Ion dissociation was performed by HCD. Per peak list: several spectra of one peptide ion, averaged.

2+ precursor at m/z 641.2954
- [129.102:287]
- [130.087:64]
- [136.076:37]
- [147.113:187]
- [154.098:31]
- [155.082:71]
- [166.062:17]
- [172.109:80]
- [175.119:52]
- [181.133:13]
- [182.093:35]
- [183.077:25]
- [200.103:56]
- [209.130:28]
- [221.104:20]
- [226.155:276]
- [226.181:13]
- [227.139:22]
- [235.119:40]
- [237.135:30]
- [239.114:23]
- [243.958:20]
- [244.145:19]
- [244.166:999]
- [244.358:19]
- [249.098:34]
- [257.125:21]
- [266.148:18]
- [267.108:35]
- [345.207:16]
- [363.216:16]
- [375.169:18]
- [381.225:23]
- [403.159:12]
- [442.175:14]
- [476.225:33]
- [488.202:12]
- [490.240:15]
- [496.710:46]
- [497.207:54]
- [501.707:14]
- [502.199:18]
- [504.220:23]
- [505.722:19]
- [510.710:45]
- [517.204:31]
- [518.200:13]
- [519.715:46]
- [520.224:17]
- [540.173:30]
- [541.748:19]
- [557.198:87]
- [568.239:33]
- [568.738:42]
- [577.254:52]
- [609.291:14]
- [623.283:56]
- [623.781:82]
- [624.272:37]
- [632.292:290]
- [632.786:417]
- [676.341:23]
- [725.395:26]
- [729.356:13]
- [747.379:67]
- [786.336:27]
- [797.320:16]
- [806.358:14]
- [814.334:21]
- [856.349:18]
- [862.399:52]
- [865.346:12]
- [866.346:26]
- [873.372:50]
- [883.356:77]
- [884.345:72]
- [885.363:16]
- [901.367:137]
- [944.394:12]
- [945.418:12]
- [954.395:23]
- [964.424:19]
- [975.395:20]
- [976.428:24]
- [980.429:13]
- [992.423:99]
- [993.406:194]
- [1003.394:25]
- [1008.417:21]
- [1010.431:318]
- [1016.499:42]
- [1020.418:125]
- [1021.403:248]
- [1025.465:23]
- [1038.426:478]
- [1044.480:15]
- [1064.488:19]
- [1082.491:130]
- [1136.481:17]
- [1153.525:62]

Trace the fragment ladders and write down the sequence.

The precursor is at m/z 641.2954, its charge is 2+, and its neutral mass is 1280.576 Da.

Take water plus a proton (19.018) as the start and read the y series from the C-terminus:
y1 147.113: +128.095 = K
y2 244.166: +97.053 = P
y3 381.225: +137.059 = H
y ion 725.395: +344.170 = an unread stretch
y ion 862.399: +137.004 = D(+21.98)
y ion 1025.465: +163.066 = Y
y ion 1082.491: +57.026 = G
y ion 1153.525: +71.034 = A
The gap from the last y ion to the whole peptide (MH+) is 128.06, which corresponds to Q

For the b series, read from the N-terminus and start from a proton (1.007):
b2 200.103: +199.096 = a gap that fits A + Q (order open)
b3 257.125: +57.022 = G
b ion 557.198: +300.073 = an unread stretch
b ion 814.334: +257.136 = a gap that fits A + W, or E + K, or R + T (order open)
b ion 901.367: +87.033 = S
b ion 1038.426: +137.059 = H
Mass difference, last b ion to MH+ minus H2O: 225.15 = a gap that fits K + P (order open)

Together the steps give QAGYD(+21.98)[257.136]SHPK, with each open stretch written as its mass.

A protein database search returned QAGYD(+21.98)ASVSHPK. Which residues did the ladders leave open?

257.136 = ASV (calculated 257.138)
The peptide's calculated mass is 1280.576 Da.

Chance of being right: 99%
Fragment assignments: 129.102 = y1-H2O, 130.087 = y1-NH3, 136.076 = immonium Y, 147.113 = y1, 172.109 = a2, 182.093 = b2-H2O, 183.077 = b2-NH3, 200.103 = b2, 226.155 = y2-H2O, 227.139 = y2-NH3, 235.119 = int HP, 239.114 = b3-H2O, 244.166 = y2, 257.125 = b3, 363.216 = y3-H2O, 381.225 = y3, 403.159 = b4-NH3, 510.710 = b10-H2O++, 519.715 = b10++, 520.224 = b10++ isotope, 540.173 = b5-NH3, 541.748 = y10++, 557.198 = b5, 568.239 = b11++, 568.738 = b11++ isotope, 632.292 = p-H2O++, 632.786 = p-NH3++, 725.395 = y7, 786.336 = a8, 814.334 = b8, 862.399 = y8, 873.372 = a9, 883.356 = b9-H2O, 884.345 = b9-NH3, 885.363 = b9-NH3 isotope, 901.367 = b9, 1010.431 = a10, 1020.418 = b10-H2O, 1021.403 = b10-NH3, 1025.465 = y9, 1038.426 = b10, 1082.491 = y10, 1153.525 = y11